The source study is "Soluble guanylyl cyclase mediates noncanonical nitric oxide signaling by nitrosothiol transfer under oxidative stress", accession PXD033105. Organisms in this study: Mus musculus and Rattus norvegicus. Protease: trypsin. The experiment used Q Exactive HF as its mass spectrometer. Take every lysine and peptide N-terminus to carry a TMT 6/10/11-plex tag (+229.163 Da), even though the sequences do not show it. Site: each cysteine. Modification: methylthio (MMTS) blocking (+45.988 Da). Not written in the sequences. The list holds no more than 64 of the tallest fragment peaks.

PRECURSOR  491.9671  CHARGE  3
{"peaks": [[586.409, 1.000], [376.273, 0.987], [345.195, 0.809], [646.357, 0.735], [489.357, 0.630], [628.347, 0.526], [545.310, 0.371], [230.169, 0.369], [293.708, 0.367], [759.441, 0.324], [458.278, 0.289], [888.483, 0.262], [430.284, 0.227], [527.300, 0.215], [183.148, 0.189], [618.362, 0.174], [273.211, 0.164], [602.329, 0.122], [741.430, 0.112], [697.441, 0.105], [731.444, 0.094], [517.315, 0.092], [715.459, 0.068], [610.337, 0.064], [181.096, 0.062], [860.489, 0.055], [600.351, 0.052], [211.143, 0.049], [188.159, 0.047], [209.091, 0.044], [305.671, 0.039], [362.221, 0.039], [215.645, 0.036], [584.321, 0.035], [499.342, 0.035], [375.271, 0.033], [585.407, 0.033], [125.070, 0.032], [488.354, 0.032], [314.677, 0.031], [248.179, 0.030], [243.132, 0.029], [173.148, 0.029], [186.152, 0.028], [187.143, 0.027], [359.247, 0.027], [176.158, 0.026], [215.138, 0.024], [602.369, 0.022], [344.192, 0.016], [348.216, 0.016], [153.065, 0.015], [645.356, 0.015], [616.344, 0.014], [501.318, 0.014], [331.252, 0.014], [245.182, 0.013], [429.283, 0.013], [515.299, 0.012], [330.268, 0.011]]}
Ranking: {"DISTLEPLK": "70%", "DLSTIEPLK": "30%"}
The I/L forms fit the peaks equally well.
Fragment ions, taking the likeliest candidate:
mz,ion
183.148,internal-PL-CO
187.143,internal-TL-CO
211.143,internal-PL
215.138,internal-TL
230.169,tag ion
243.132,internal-LE
245.182,y2(2+)
293.708,y3(2+)
345.195,b1
359.247,y1-NH3
376.273,y1
430.284,a2
458.278,b2
489.357,y2
517.315,a3
527.300,b3-H2O
545.310,b3
586.409,y3
618.362,a4
628.347,b4-H2O
646.357,b4
697.441,y4-H2O
731.444,a5
741.430,b5-H2O
759.441,b5
860.489,a6
888.483,b6